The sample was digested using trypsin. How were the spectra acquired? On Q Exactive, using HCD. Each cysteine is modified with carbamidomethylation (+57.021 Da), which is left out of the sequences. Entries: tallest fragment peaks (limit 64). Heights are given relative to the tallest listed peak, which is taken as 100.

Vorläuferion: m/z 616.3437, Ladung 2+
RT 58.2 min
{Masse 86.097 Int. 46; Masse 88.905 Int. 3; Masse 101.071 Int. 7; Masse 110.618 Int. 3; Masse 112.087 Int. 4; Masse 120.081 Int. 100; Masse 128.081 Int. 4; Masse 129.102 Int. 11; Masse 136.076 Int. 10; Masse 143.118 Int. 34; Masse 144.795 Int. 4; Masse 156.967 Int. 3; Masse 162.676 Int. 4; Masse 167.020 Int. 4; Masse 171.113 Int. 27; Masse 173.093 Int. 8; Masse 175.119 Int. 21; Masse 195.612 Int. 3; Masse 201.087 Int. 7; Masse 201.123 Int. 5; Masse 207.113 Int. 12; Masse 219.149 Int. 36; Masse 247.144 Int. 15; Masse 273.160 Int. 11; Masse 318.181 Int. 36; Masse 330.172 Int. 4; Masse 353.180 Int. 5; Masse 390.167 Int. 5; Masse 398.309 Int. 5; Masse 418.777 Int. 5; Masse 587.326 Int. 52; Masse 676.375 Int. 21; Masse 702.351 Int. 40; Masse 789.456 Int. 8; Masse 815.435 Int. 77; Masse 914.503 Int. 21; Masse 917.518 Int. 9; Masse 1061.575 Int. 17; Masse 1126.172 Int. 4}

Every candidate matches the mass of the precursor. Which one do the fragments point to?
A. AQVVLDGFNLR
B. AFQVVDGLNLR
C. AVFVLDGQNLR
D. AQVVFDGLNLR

Answer C: AVFVLDGQNLR. Matching the b and y ions to the spectrum gives 1 for A, 1 for B, 8 for C and 1 for D.

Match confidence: 99%
Labelled peaks: 86.097 imm. L/I | 101.071 imm. Q | 112.087 imm. R-NH3 | 120.081 imm. F | 143.118 a2 | 171.113 b2 | 175.119 y1 | 219.149 internal VF-CO | 247.144 internal VF | 318.181 b3 | 587.326 y5 | 702.351 y6 | 815.435 y7 | 914.503 y8 | 1061.575 y9